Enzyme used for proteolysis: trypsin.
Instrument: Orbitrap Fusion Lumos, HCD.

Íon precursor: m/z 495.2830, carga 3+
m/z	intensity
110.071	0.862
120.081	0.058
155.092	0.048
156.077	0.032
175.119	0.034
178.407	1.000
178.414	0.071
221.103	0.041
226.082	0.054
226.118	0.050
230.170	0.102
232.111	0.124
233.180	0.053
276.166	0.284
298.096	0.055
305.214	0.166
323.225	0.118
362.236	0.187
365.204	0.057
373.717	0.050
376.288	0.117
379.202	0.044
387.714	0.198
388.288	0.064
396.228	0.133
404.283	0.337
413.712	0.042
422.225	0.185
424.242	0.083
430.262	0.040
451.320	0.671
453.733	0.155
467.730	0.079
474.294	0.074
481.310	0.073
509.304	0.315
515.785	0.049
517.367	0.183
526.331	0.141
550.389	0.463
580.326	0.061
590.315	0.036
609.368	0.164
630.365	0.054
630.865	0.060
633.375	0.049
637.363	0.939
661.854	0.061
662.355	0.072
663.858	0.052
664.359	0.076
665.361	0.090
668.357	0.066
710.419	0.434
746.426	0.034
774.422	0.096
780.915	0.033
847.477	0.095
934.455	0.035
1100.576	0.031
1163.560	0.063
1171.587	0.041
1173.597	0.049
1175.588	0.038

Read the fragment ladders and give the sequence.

The precursor m/z of 495.2830 at charge 3+ translates to a neutral mass of 1482.827 Da.

Here is the y series, read from the C-terminus and starting from water plus a proton (19.018):
y1 451.320: +432.302 = K(+304.21)
y2 550.389: +99.069 = V
y3 710.419: +160.030 = C(+57.02)
y4 847.477: +137.058 = H
Delta (MH+ - last y): 636.36 = a gap, not read here

b ladder, read from the N-terminal end, beginning with a proton (1.007):
b1 362.236: +361.229 = G with the terminal +304.21
b2 509.304: +147.068 = F
b3 637.363: +128.059 = Q
b4 774.422: +137.059 = H
b5 934.455: +160.033 = C(+57.02)
From the last b ion up to MH+ less water: 531.37 = maybe K(+304.21) + V; order not shown

Peptide matched to the spectrum: (+304.21)-GFQHC(+57.02)VK(+304.21), computed mass 1482.826 Da.

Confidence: confident
Labelled peaks:
* 110.071 = Imm-H
* 120.081 = Imm-F
* 298.096 = internal HC(+57.02)
* 305.214 = whole tag
* 362.236 = b1
* 379.202 = b4-NH3++
* 387.714 = b4++
* 424.242 = y4++
* 451.320 = y1
* 467.730 = b5++
* 481.310 = a2
* 509.304 = b2
* 550.389 = y2
* 609.368 = a3
* 637.363 = b3
* 710.419 = y3
* 746.426 = a4
* 774.422 = b4
* 847.477 = y4
* 934.455 = b5